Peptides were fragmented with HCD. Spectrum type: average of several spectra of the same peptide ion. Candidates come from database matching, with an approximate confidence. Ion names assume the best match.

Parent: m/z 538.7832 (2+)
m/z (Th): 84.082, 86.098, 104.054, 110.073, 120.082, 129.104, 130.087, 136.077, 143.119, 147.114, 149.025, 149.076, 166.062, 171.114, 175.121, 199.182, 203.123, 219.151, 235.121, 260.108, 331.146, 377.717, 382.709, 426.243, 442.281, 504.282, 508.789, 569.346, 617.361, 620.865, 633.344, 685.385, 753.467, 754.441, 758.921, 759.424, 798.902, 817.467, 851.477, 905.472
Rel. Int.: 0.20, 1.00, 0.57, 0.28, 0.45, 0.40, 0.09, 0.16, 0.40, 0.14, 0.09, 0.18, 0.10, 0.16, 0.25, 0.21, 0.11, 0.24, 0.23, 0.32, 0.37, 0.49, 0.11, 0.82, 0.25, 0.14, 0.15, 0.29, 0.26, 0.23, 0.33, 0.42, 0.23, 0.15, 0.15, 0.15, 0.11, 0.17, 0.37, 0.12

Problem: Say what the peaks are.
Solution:
y1 175.121
y5 633.344
y7 817.467
b2 260.108
b3 331.146
y5-CH4SO 569.346
y7-CH4SO 753.467
immonium L/I 86.098
immonium M 104.054

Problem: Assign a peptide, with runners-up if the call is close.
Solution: MQAIPM(ox)TLR
How sure: secure, 99%